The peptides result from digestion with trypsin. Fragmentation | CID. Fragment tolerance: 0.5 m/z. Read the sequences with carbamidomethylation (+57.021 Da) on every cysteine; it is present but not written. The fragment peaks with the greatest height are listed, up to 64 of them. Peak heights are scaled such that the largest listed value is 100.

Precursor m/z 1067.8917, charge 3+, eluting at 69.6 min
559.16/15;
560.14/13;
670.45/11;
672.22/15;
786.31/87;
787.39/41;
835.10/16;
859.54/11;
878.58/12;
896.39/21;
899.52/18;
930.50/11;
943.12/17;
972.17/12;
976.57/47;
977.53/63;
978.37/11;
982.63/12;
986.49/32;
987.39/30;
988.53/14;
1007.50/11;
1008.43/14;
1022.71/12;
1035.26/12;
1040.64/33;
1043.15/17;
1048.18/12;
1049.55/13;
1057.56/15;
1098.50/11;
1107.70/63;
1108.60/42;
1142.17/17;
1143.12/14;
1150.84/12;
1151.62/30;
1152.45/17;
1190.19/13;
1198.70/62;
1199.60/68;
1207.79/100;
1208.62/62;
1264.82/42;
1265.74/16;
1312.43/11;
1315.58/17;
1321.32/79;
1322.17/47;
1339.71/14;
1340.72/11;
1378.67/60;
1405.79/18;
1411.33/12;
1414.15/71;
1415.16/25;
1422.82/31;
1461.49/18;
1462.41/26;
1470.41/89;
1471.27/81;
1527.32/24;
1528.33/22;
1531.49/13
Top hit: VQESSPGHRAGLEPFFDFIVSINGSRLNK
Probability: 80%
Measured neutral mass: 3200.653 Da
Peak annotations:
  1049.55 b10+
  1098.50 b20-H2O++
  1107.70 b20++
  1142.17 b21-H2O++
  1198.70 b22-H2O++
  1207.79 b22++
  1264.82 b23++
  1405.79 b26-H2O++
  1462.41 b27-H2O++